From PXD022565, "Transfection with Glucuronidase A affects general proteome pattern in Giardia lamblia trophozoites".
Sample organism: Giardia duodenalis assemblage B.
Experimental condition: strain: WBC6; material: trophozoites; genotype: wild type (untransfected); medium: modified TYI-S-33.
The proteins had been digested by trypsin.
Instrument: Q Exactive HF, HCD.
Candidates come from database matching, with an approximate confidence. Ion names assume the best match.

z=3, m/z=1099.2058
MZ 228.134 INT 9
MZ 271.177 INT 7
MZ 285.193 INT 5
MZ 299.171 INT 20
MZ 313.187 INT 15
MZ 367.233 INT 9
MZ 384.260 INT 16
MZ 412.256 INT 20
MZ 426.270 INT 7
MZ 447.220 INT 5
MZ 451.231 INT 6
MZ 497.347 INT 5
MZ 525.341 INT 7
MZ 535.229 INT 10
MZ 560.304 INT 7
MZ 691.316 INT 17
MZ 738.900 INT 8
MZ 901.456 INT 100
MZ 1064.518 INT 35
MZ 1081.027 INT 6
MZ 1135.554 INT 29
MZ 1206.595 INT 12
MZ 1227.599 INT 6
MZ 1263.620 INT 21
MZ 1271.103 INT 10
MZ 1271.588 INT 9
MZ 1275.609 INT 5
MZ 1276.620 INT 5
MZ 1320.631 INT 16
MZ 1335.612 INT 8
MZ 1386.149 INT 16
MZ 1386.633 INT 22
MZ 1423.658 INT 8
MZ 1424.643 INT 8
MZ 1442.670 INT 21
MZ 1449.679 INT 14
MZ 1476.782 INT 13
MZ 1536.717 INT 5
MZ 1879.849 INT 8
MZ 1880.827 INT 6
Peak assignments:
228.13 b3
271.18 a4
299.17 b4
313.19 internal GAAI
367.23 internal PIGV
384.26 a5
412.26 b5
451.23 y8²⁺
497.35 a6
525.34 b6
535.23 y4
691.32 y6
901.46 y8
1064.52 y9
1081.03 b21²⁺
1135.55 y10
1206.60 y11
1227.60 y22²⁺
1271.10 y23²⁺
1320.63 y12
1335.61 y24²⁺
1386.15 y25²⁺
1442.67 y26²⁺
1449.68 y13
1879.85 y17
Ranked matches:
- VGAAILTESGEIFKGC(cam)NVENAAYPIGVC(cam)AER (99%)
Mods: carbamidomethylation on C16 and carbamidomethylation on C28
Formula: C142H227N39O47S2
Theoretical neutral mass: 3294.6013 Da
Explained intensity: 76%
Bonds covered: 16 of 30
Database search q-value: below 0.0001
Precursor neutral mass: 3294.596 Da